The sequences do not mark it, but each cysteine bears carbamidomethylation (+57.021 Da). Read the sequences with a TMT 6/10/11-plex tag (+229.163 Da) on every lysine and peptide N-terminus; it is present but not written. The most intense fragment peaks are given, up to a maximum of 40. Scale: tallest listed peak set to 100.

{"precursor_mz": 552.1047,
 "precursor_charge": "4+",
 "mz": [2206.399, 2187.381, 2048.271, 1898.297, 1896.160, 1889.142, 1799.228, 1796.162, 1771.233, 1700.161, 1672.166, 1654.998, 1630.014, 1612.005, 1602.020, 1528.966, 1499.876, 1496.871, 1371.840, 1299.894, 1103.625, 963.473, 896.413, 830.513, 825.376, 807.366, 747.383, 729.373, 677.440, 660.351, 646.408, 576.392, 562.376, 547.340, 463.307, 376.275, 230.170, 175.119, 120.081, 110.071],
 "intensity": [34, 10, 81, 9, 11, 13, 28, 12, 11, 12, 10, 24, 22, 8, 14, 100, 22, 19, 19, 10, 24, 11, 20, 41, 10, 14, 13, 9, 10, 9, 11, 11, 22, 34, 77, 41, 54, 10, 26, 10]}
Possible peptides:
#1 IKKLENDTISK (99%)
Explained intensity: 37% | Source protein: Coiled-coil domain-containing protein 6 (CCDC6, Q16204) | Taxon: Homo sapiens
Identified fragments: y1 376.275; y2 463.307; y3 576.392; y4 677.440; b5 1299.894; b7 1528.966; b8 1630.014; b8-H2O 1612.005; a8 1602.020; whole tag 230.170

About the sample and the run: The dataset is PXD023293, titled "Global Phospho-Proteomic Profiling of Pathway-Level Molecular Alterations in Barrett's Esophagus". Derived from Homo sapiens. Experimental condition: material: esophageal biopsy; multiplexed: Barrett's esophagus, paired adjacent normal and non-Barrett's control biopsies. The protease used was trypsin. Which instrument? Q Exactive HF-X. Where isotope peaks gave a fragment's charge, it was converted to its singly charged m/z.